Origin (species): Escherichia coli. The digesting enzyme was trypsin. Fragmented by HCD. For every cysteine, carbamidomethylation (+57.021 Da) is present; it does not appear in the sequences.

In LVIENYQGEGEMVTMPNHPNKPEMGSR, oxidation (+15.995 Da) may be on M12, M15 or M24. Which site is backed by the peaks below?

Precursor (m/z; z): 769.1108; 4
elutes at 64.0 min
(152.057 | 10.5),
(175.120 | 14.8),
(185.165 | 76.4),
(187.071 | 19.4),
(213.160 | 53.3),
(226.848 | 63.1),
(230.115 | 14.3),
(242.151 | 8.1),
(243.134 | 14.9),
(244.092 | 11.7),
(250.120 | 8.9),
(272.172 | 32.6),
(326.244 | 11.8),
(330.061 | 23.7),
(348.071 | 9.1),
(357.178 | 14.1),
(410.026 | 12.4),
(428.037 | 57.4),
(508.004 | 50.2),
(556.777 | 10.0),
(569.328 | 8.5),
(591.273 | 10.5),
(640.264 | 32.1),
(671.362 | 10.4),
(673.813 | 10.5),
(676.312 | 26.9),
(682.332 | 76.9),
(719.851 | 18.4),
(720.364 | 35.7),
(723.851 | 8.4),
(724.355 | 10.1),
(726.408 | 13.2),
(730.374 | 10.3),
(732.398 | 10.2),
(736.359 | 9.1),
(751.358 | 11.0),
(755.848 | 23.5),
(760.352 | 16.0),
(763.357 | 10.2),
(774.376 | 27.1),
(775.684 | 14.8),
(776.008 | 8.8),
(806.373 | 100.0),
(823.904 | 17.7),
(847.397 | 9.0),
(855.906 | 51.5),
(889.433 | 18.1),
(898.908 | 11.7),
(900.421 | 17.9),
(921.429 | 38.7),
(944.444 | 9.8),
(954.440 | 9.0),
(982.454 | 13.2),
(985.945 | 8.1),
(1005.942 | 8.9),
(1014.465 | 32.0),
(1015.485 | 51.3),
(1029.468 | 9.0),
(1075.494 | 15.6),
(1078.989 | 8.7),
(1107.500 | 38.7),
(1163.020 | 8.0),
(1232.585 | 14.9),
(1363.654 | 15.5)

It is on M15, making the peptide LVIENYQGEGEMVTM[+15.9949]PNHPNKPEMGSR. With the modification on M15 there is a fit to y13^2 at 755.848, y14^2 at 806.373 and y15^2 at 855.906; with it on M12 there is not. y6 at 676.312, y12^2 at 682.332 and y9 at 1015.485 can be matched with the modification on M15, but not with it on M24.

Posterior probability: 99%
Peak identities:
y1	175.120
y6	676.312
y9	1015.485
y12	1363.654
y12^2	682.332
y13^2	755.848
y14^2	806.373
y15^2	855.906
y16^2	921.429
y17^2	985.945
y18^2	1014.465
y19^2	1078.989
y20^2	1107.500
y25^3	954.440
b2	213.160
b3	326.244
b5	569.328
b6	732.398
b11	1232.585
y12-17^2	673.813
y13-64^2	723.851
y14-64^2	774.376
y15-64^2	823.904
y15-17^2	847.397
y16-64^2	889.433
y18-17^2	1005.942
y20-64^2	1075.494
y21-17^2	1163.020
a2	185.165
GE internal	187.071
IE internal	243.134
EN internal	244.092
IEN internal	357.178
y13-64^2 M+1	724.355